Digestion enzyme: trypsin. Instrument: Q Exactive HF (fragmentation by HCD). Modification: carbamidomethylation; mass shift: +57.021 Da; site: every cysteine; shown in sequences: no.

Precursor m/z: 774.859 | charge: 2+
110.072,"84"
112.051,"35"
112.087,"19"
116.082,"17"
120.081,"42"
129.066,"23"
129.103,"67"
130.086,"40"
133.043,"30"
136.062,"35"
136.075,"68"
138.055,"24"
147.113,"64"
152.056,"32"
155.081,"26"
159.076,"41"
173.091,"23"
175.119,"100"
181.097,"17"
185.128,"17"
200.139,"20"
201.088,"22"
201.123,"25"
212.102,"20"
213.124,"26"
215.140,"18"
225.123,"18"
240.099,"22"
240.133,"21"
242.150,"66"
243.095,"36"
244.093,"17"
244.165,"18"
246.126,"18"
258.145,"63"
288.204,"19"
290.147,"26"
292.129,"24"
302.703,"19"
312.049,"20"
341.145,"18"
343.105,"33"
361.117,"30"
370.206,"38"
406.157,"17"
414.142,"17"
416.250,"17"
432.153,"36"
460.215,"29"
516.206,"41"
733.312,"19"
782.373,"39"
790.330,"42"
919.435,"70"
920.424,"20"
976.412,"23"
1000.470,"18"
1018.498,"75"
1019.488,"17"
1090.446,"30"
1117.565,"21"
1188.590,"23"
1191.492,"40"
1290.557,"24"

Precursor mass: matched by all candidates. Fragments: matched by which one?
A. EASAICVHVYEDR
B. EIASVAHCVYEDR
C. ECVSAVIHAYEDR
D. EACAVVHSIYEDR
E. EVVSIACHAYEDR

D

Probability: 0.99
Peaks accounted for: 175.119 -> y1, 290.147 -> y2, 782.373 -> y6, 919.435 -> y7, 460.215 -> y7^2+, 1018.498 -> y8, 1117.565 -> y9, 1188.590 -> y10, 201.088 -> b2, 361.117 -> b3, 432.153 -> b4, 1000.470 -> y8-H2O, 343.105 -> b3-H2O, 414.142 -> b4-H2O, 173.091 -> a2, 110.072 -> immonium H, 112.087 -> immonium R-NH3, 133.043 -> immonium C(cam), 136.075 -> immonium Y